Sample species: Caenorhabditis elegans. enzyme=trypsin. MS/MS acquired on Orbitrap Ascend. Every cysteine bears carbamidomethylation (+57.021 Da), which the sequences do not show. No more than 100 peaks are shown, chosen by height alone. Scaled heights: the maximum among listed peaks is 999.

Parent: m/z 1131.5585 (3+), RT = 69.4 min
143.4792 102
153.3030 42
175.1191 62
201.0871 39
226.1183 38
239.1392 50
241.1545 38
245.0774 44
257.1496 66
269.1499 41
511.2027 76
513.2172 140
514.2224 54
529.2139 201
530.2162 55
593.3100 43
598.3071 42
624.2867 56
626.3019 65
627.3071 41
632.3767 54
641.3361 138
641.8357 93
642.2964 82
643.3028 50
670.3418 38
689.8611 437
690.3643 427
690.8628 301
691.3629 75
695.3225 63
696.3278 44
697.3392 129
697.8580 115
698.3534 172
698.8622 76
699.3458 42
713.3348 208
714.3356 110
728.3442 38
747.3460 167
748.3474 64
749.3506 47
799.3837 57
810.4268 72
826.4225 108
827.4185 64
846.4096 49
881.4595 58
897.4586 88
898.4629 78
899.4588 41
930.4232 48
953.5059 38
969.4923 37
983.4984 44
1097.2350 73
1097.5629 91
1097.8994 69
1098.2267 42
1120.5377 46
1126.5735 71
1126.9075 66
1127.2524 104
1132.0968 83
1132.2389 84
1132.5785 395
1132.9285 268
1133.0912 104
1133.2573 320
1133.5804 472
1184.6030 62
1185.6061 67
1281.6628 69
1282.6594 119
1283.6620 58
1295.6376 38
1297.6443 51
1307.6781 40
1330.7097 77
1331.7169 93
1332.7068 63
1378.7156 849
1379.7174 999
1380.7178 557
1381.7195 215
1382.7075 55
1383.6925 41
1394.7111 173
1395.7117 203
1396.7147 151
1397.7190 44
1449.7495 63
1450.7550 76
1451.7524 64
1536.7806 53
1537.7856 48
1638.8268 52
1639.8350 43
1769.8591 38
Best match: [Acetyl]-ELEDIALAADEVAELMTSAPPPQLVGPSAEMR (90%)
Modified residues: acetylation on the N-terminus; Formula: C146H238N36O52S2; Monoisotopic mass: 3391.6527 Da; Intensity explained: 55%; Backbone bonds with an ion: 13 of 31; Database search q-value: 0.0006; Measured neutral mass: 3391.654 Da
Labelled peaks: {"175.1191": "y1", "747.3460": "y7", "846.4096": "y8", "1184.6030": "y11", "1281.6628": "y12", "641.3361": "y12^2+", "1378.7156": "y13", "689.8611": "y13^2+", "1449.7495": "y14", "1536.7806": "y15", "529.2139": "b4", "642.2964": "b5", "713.3348": "b6", "826.4225": "b7", "897.4586": "b8", "511.2027": "b4-H2O", "624.2867": "b5-H2O", "695.3225": "b6-H2O", "257.1496": "a2", "201.0871": "int(AE)", "226.1183": "int(PQ)", "245.0774": "int(ED)", "632.3767": "int(PPPQLV)", "530.2162": "b4 13C", "641.8357": "y12^2+ 13C", "643.3028": "b5 13C", "690.3643": "y13^2+ 13C", "690.8628": "y13^2+ 13C2", "691.3629": "y13^2+ 13C3", "696.3278": "b6-H2O 13C", "714.3356": "b6 13C", "748.3474": "y7 13C", "749.3506": "y7 13C2", "827.4185": "b7 13C", "898.4629": "b8 13C", "899.4588": "b8 13C2", "1185.6061": "y11 13C", "1379.7174": "y13 13C", "1380.7178": "y13 13C2", "1381.7195": "y13 13C3", "1450.7550": "y14 13C", "1451.7524": "y14 13C2", "1537.7856": "y15 13C"}